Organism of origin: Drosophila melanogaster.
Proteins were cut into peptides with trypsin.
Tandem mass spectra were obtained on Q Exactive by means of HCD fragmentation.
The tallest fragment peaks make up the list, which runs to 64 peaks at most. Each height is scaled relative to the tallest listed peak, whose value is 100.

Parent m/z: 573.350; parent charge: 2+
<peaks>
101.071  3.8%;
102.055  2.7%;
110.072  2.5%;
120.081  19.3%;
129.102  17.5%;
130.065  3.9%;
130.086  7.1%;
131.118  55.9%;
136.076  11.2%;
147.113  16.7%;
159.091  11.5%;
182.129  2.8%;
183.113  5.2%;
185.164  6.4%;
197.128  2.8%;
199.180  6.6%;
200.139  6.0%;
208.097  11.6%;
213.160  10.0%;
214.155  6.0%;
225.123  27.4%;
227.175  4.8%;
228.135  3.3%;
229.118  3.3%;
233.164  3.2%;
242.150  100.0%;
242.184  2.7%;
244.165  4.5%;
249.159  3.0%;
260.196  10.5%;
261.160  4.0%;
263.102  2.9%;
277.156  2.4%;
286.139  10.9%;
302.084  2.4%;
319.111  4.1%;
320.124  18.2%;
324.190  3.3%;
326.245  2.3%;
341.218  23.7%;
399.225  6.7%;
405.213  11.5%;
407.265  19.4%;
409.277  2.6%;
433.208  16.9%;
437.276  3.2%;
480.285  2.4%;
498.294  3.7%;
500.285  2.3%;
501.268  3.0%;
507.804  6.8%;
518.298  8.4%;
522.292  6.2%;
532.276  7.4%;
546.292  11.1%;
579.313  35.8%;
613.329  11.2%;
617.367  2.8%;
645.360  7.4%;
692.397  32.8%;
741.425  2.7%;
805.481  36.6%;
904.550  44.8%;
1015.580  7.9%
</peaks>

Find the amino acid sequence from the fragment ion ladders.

The neutral mass of the precursor (m/z 573.350, 2+) is 1144.685 Da.

Beginning at water plus a proton (19.018), read the y ions from the C-terminus:
y1 147.113: +128.095 = K
y2 260.196: +113.083 = L/I
y3 407.265: +147.069 = F
y4 522.292: +115.027 = D
y5 579.313: +57.021 = G
y6 692.397: +113.084 = L/I
y7 805.481: +113.084 = L/I
y8 904.550: +99.069 = V
Mass difference, last y ion to MH+: 241.14 = a mass that would fit L/I + Q

Take a proton (1.007) as the start and read the b series from the N-terminus:
b2 242.150: +241.143 = a mass that would fit L/I + Q
b3 341.218: +99.068 = V

These steps get as far as <gap 241.143>VLLGDFLK, leaving the gaps open. Read L as L or I.

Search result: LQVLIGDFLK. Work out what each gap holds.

The gap of 241.143 is LQ, calculated 241.143.
Its calculated mass is 1144.686 Da, and the precursor gives 1144.685.

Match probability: 0.99
What each peak is: 101.071 imm. Q, 120.081 imm. F, 129.102 y1-18, 130.086 y1-17, 147.113 y1, 185.164 internal VL-28, 199.180 internal LI-28, 200.139 internal QV-28, 213.160 internal VL, 214.155 a2, 225.123 b2-17, 227.175 internal LI, 228.135 internal QV, 233.164 internal FL-28, 242.150 b2, 242.184 y2-18, 260.196 y2, 261.160 internal FL, 263.102 internal DF, 286.139 internal IGD, 320.124 internal GDF, 324.190 b3-17, 326.245 internal VLI, 341.218 b3, 399.225 internal LIGD, 407.265 y3, 433.208 internal IGDF, 437.276 b4-17, 507.804 y9-18^2, 522.292 y4, 579.313 y5, 692.397 y6, 805.481 y7, 904.550 y8, 1015.580 y9-17